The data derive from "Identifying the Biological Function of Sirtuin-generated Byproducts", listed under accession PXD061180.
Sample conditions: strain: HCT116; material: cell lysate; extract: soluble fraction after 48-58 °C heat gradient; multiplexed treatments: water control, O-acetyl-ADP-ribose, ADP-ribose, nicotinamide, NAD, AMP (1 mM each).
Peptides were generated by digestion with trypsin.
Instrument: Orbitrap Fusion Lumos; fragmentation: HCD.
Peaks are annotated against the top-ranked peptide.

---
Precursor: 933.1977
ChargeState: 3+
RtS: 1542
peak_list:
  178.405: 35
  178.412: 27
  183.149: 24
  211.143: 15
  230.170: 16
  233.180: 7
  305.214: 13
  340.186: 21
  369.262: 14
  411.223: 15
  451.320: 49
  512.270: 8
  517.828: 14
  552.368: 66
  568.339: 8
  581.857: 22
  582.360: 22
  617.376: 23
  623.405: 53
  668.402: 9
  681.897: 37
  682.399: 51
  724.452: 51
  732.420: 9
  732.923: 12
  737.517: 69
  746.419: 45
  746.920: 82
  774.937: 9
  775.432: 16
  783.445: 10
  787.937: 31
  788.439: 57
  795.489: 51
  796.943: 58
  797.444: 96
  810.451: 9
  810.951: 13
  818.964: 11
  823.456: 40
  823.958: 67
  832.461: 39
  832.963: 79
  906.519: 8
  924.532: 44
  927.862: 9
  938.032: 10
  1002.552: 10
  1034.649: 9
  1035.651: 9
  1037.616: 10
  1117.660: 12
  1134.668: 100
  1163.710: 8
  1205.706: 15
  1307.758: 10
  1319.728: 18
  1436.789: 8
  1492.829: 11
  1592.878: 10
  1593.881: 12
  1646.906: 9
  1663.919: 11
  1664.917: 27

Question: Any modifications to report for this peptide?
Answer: Yes. To report: a TMTpro tag on the N-terminus, a TMTpro tag on K1 and a TMTpro tag on K18.

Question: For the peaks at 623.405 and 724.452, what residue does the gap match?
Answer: The gap amounts to 101.047; the matching residue is threonine (T) at residue mass 101.048.

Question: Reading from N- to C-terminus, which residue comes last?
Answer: Residue: lysine (K).

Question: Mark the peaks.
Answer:
  183.15 internal-PI-CO
  211.14 internal-PI
  305.21 whole tag
  340.19 internal-PIE
  369.26 b1++
  411.22 internal-APIE
  451.32 y1
  512.27 internal-PIEAT
  517.83 b4++
  552.37 y2
  581.86 b5++
  582.36 b5++ iso1
  617.38 b6++
  623.41 y3
  681.90 b7++
  682.40 b7++ iso1
  724.45 y4
  737.52 b1
  746.42 b8++
  787.94 b9-H2O++
  788.44 b9-H2O++ iso1
  795.49 y5
  796.94 b9++
  797.44 b9++ iso1
  823.46 b10-H2O++
  823.96 b10-H2O++ iso1
  832.46 b10++
  906.52 y6-H2O
  924.53 y6
  1034.65 b4
  1035.65 b4 iso1
  1037.62 y7
  1134.67 y8
  1205.71 y9
  1592.88 b9
  1593.88 b9 iso1
  1663.92 b10

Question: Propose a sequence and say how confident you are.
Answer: [TMTpro]-K[TMTpro]PAEQAEETAPIEATATK[TMTpro] - confident

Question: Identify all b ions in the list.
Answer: b1, b4, b5, b6, b7, b8, b9 and b10.